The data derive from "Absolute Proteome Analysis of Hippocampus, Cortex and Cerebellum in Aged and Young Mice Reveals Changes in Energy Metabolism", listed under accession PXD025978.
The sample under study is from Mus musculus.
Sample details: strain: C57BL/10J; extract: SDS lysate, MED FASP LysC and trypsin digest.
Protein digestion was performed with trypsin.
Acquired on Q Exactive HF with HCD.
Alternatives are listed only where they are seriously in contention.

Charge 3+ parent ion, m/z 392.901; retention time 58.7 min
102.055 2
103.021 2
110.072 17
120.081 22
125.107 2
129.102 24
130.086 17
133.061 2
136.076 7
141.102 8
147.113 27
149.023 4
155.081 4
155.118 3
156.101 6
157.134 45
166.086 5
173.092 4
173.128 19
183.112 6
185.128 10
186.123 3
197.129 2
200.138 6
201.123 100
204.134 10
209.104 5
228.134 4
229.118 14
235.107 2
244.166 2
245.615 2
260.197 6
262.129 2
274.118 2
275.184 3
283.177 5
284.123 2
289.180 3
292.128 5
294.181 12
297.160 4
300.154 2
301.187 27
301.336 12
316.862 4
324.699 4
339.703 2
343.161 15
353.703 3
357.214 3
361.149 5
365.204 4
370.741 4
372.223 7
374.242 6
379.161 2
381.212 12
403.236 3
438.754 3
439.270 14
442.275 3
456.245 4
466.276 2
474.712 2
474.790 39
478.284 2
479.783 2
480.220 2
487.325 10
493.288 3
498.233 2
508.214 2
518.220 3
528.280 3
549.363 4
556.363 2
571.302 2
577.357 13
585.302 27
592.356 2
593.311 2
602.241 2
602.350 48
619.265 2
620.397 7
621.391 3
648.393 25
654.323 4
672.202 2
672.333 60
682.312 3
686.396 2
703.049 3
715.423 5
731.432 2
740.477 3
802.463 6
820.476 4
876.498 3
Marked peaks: {"y1": 147.113, "y2": 204.134, "y3": 301.187, "y4": 372.223, "y7": 740.477, "y7++": 370.741, "y8++": 439.270, "y9++": 474.790, "y9+++": 316.862, "b2": 229.118, "b3": 300.154, "b5": 593.311, "b5++": 297.160, "b6++": 353.703, "b7++": 403.236, "b8": 876.498, "b8++": 438.754, "y1-H2O": 129.102, "y1-NH3": 130.086, "y2-H2O": 186.123, "y3-H2O": 283.177, "y9-NH3++": 466.276, "a2": 201.123, "internal-AHR": 365.204, "internal-IAHR": 478.284, "imm H": 110.072}
Assignment: DIAHRIVAPGK
Match confidence: 99%
PTMs: none | Monoisotopic mass: 1175.6775 Da | Intensity explained: 39% | Cleavages seen: 9 of 10